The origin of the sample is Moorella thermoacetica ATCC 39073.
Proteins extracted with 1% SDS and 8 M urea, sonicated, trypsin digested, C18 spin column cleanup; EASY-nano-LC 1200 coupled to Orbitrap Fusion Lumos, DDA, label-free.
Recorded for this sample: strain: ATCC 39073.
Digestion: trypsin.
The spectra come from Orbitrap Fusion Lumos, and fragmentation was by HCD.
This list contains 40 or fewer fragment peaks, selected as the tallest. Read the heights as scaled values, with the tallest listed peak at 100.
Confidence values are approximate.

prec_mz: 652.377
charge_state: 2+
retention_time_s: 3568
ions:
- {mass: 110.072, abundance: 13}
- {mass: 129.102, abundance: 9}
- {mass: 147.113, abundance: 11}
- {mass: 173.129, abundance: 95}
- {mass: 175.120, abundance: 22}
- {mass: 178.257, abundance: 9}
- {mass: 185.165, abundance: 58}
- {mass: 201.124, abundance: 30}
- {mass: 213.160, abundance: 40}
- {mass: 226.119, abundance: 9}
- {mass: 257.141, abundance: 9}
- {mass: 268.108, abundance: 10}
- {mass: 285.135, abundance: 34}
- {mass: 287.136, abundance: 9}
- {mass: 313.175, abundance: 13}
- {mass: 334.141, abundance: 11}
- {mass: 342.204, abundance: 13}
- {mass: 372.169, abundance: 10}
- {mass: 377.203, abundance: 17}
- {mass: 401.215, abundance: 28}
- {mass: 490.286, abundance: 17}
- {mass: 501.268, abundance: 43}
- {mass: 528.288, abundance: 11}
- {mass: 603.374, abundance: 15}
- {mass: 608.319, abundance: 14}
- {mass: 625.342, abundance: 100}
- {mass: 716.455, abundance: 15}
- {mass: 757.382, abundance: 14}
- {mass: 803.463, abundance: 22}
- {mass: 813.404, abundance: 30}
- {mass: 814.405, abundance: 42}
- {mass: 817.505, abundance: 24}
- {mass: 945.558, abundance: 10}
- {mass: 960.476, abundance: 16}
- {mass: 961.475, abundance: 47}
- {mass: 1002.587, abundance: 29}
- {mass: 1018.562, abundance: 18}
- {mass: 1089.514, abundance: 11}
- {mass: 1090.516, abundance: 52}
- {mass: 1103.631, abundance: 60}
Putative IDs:
- SITGQTLLLTEK: 0.99
Calculated mass: 1302.7395 Da
Matched intensity: 33%
Bond coverage: 9 of 11
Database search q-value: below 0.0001
Order not shown by the fragments: S1-I2, T10-E11
Fragment annotation:
147.113  y1
377.203  y3
490.286  y4
603.374  y5
716.455  y6
817.505  y7
945.558  y8
1002.587  y9
1103.631  y10
201.124  b2
129.102  y1-H2O
173.129  a2
287.136  internal-TGQ
Likely co-fragmented peptide: IVEFGMPPAGQR/2 at m/z 651.34, with y1 175.120, b2 213.160, b3 342.204, y5 528.288, y6 625.342, y8 813.404, y9 960.476, y10 1089.514